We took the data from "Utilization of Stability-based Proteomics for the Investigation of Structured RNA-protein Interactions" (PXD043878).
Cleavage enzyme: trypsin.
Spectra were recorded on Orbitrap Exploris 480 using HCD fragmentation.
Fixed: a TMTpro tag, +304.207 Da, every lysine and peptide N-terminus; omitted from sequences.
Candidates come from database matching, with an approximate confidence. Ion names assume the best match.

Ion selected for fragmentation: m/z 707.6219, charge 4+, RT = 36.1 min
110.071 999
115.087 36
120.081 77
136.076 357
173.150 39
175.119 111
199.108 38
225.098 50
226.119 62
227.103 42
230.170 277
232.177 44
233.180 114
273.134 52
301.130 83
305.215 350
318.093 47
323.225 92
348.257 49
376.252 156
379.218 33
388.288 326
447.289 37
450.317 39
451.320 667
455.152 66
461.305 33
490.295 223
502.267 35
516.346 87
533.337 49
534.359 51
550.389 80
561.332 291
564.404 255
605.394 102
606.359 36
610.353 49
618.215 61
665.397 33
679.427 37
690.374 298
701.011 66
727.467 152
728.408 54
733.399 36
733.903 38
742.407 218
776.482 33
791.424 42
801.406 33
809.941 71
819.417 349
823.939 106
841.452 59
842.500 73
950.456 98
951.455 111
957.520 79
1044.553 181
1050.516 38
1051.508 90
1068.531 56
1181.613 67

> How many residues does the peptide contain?
Residues: 16.

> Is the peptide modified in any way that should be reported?
No.

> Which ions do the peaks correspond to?
y1 +K = 451.320, y2 +I = 564.404, y3 +Y = 727.467, y4 +D = 842.500, y5 +D = 957.520, y6 +S = 1044.553, y7 +H = 1181.613, b1 +A = 376.252, b2 +N = 490.295, b3 +A = 561.332, b4 +E = 690.374, b5 +E = 819.417, b6 +M = 950.456, b7 +T = 1051.508, b8²⁺ +K = 742.407, b9²⁺ +Y = 823.939, b13³⁺ = 701.011, b5-H2O = 801.406, b8-H2O²⁺ = 733.399, a1 = 348.257, a3 = 533.337, a5 = 791.424, internal HS = 225.098, internal YH-CO = 273.134, internal YH = 301.130, internal SDD = 318.093, internal HSDD = 455.152, internal TK-H2O = 516.346, internal TK = 534.359, internal MTK = 665.397, imm. H = 110.071, imm. Y = 136.076, intact tag = 305.215, b8-H2O²⁺ iso1 = 733.903, b6 iso1 = 951.455

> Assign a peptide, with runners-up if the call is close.
- ANAEEMTKYHSDDYIK, probability 99%

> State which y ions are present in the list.
y1, y2, y3, y4, y5, y6 and y7.